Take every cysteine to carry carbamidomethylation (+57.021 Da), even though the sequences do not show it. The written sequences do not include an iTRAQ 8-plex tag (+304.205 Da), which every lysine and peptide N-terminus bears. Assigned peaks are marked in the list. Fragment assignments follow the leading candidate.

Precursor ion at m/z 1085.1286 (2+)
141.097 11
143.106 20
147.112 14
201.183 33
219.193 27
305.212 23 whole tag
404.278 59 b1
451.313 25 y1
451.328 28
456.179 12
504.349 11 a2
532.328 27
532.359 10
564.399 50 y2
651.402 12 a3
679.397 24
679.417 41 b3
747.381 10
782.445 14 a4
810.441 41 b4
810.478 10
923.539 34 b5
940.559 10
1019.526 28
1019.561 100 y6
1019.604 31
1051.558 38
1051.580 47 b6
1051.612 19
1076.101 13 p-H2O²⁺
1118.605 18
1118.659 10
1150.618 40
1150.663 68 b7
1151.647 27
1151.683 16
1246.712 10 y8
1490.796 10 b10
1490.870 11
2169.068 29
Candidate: VQFMLQVPQDDIK 0.99
Chemical formula: C84[13C]14H161N23[15N]2O27S | Precursor mass error: +13.9 ppm | Cleavages seen: 9 of 12 | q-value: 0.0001 | Measured neutral mass: 2168.243 Da

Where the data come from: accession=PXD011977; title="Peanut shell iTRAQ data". The sample comes from Arachis hypogaea. Conditions of this sample: run type: fraction series; material: shell; extract: high-pH reversed-phase peptide fraction; itraq channels: mixed treatment conditions. Peptides were generated by digestion with trypsin. The peptides were measured on TripleTOF 5600.